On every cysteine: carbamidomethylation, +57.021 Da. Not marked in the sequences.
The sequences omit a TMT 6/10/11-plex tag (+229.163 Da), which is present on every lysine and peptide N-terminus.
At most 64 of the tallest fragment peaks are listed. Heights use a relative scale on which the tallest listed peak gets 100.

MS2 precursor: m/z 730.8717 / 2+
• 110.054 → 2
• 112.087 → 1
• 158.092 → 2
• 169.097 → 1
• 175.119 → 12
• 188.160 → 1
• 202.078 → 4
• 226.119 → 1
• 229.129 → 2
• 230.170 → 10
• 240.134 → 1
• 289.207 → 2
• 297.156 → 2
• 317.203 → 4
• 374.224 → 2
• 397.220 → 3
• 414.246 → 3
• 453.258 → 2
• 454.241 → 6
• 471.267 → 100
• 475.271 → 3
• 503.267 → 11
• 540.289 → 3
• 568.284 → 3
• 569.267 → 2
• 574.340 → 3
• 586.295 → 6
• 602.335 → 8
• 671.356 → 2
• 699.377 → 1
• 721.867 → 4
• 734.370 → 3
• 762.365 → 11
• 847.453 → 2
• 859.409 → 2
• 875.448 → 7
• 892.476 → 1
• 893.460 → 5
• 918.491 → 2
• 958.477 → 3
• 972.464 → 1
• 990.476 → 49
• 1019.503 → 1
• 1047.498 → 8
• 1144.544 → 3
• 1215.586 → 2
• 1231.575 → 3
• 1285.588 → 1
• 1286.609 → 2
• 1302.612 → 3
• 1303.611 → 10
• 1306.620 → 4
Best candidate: SGEVCLN(deam)GPAAR (0.99)
Modified residues: deamidation on N7
Monoisotopic mass: 1459.7292 Da
Precursor error: -0.3 ppm
Share of listed intensity explained: 86%
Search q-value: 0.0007
Peak labels: imm(R-NH3) (112.09), y1-NH3 (158.09), internal-PA (169.10), y1 (175.12), internal-GPA (226.12), y2-NH3 (229.13), whole tag (230.17), internal-PAA (240.13), a1 (289.21), internal-GPAA (297.16), b1 (317.20), b2 (374.22), y4-NH3 (397.22), y4 (414.25), y5-NH3 (454.24), y5 (471.27), a3 (475.27), b3 (503.27), y6-NH3 (569.27), a4 (574.34), y6 (586.30), b4 (602.34), y7 (699.38), precursor-H2O²⁺ (721.87), a5 (734.37), b5 (762.37), a6 (847.45), y8 (859.41), b6 (875.45), y9 (958.48), b7-H2O (972.46), b7 (990.48), a8 (1019.50), b8 (1047.50), b9 (1144.54), b10 (1215.59)

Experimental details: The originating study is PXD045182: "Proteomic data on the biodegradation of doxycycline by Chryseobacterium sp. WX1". Taxon: Chryseobacterium sp. P567. Conditions of this sample: strain: WX1; material: cells; time: 24 h; medium: doxycycline degradation medium. Proteins were digested with trypsin. Fragmentation was carried out by HCD, with Orbitrap Exploris 480 as the instrument.